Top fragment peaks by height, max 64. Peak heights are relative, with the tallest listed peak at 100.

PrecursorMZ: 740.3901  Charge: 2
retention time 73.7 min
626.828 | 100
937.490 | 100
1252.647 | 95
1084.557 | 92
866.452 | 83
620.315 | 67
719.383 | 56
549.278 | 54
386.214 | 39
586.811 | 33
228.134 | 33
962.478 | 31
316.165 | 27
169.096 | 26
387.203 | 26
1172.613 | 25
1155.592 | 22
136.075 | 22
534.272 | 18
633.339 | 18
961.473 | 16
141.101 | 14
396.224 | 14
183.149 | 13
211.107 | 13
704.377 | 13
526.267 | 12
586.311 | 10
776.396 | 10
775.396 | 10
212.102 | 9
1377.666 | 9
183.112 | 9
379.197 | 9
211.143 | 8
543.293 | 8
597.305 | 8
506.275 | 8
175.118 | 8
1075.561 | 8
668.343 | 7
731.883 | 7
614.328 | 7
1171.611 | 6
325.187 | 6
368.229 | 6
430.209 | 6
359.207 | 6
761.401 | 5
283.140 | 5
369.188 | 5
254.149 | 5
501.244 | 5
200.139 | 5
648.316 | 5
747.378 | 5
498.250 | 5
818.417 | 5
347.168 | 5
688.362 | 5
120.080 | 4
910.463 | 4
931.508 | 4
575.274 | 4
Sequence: INPAFAFVAYPNR, 99%
PTMs: none
Mass error: -0.9 ppm
Matched intensity: 79%
Cleavages seen: 10 of 12
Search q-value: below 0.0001
Observed mass: 1478.766 Da
Termini: one end was not made by the enzyme
Stretches of unproven order: I1-N2, P11-N12
Marked peaks:
626.828 | 100 y11(2+)
937.490 | 100 y8
1252.647 | 95 y11
1084.557 | 92 y9
866.452 | 83 y7
620.315 | 67 y5
719.383 | 56 y6
549.278 | 54 y4
386.214 | 39 y3
586.811 | 33 none
228.134 | 33 b2
962.478 | 31 none
316.165 | 27 int. PAF
169.096 | 26 int. PA
387.203 | 26 int. PAFA
1172.613 | 25 none
1155.592 | 22 y10
136.075 | 22 Y immonium
534.272 | 18 y9-NH3(2+)
633.339 | 18 int. PAFAFV
961.473 | 16 none
141.101 | 14 int. PA-CO
396.224 | 14 b4
183.149 | 13 none
211.107 | 13 b2-NH3
704.377 | 13 none
526.267 | 12 b5-NH3
586.311 | 10 none
776.396 | 10 none
775.396 | 10 none
212.102 | 9 int. NP
1377.666 | 9 none
183.112 | 9 none
379.197 | 9 b4-NH3
211.143 | 8 none
543.293 | 8 b5
597.305 | 8 b6-NH3
506.275 | 8 none
175.118 | 8 y1
1075.561 | 8 none
668.343 | 7 none
731.883 | 7 p-NH3(2+)
614.328 | 7 b6
1171.611 | 6 none
325.187 | 6 b3
368.229 | 6 a4
430.209 | 6 int. NPAF
359.207 | 6 none
761.401 | 5 b7
283.140 | 5 int. NPA
369.188 | 5 y3-NH3
254.149 | 5 none
501.244 | 5 none
200.139 | 5 a2
648.316 | 5 none
747.378 | 5 none
498.250 | 5 none
818.417 | 5 none
347.168 | 5 none
688.362 | 5 none
120.080 | 4 F immonium
910.463 | 4 none
931.508 | 4 b9
575.274 | 4 none

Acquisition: Species in the dataset: Yarrowia lipolytica and Rhodotorula toruloides. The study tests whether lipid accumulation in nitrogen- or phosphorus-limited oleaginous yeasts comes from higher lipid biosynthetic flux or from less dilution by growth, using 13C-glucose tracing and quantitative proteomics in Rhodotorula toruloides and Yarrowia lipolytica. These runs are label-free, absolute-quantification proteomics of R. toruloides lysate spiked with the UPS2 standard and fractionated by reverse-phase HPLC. Experimental condition: strain: IFO0880; material: cells; method: label-free data-dependent acquisition, Orbitrap Fusion Lumos. Protein digestion was performed with trypsin. The fragmentation method was HCD.